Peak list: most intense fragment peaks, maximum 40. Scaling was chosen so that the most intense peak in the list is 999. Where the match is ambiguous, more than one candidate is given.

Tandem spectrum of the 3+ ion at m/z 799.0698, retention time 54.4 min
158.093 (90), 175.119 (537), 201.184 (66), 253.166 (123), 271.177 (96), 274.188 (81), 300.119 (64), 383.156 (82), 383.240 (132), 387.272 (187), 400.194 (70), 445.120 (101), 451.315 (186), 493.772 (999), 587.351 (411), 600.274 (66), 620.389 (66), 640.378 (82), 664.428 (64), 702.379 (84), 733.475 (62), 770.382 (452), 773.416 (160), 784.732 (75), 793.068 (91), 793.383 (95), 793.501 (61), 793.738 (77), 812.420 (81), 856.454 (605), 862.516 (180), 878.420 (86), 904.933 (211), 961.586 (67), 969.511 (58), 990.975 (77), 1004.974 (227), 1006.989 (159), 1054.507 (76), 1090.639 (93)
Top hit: [Acetyl]-ALRGTVTDFSGFDGRADAEVLR
Confidence: good, 90%
Modifications: acetylation on the N-terminus; Bond coverage: 10 of 21; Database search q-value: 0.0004; Protein: Annexin A5 (Anxa5, P14668); Precursor neutral mass: 2394.188 Da
Ion assignments: 175.119 y1+ +R, 387.272 y3+ +VL, 587.351 y5+ +AE, 702.379 y6+ +D, 773.416 y7+ +A, 493.772 y9++ +GR, 770.382 y14++, 878.420 y16++ +TD, 1006.989 y19++ +GTV, 383.240 b3+ +[Acetyl]-ALR, 640.378 b6+ +GTV, 856.454 b8+ +TD, 904.933 b17++, 1004.974 b19++ +AE, 1054.507 b20++ +V, 158.093 y1-NH3+, 271.177 y2-NH3+, 969.511 y9-NH3+, 793.068 precursor-H2O+++, 400.194 int(DGRA)

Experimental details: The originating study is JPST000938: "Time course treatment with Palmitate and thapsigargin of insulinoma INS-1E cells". The sample under study is from Rattus rattus. Experimental condition: material: INS-1E insulinoma cells; strain: INS-1E. enzyme=trypsin. Tandem mass spectra were obtained on LTQ Orbitrap Velos by means of HCD fragmentation.